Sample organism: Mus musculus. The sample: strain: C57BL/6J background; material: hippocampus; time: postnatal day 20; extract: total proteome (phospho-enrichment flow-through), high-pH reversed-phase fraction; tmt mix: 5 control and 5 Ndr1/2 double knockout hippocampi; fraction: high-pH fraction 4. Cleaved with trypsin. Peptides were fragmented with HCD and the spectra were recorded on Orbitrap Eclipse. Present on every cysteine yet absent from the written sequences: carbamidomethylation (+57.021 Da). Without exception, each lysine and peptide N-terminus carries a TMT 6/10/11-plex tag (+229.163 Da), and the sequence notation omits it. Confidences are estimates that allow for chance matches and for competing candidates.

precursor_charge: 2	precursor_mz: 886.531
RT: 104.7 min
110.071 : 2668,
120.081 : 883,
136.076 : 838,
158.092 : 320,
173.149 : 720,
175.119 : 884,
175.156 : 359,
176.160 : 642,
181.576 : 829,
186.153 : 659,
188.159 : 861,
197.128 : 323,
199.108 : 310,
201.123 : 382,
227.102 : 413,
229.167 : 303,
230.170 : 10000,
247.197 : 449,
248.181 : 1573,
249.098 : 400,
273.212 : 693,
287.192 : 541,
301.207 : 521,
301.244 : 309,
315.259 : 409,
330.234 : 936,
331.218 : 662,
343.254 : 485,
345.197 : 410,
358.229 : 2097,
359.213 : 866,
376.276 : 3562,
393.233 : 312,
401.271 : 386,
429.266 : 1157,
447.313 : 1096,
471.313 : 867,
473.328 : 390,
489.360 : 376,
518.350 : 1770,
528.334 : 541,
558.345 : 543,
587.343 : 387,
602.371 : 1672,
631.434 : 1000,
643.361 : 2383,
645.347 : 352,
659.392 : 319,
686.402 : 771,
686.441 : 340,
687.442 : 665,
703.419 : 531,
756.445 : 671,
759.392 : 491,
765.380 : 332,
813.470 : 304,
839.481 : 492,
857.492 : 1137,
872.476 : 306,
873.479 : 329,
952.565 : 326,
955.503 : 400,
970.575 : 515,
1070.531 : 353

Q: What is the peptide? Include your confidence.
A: GAAVN[Deamidated]LTLVTPEK - high, 99%

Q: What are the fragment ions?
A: cleaved tag at 230.170, b1 at 287.192, a2 at 330.234, b2 at 358.229, y1 at 376.276, a3 at 401.271, b3 at 429.266, b4 at 528.334, y3 at 602.371, b5 at 643.361, y4 at 703.419, b6 at 756.445, b7-H2O at 839.481, b7 at 857.492, b8-H2O at 952.565, b8 at 970.575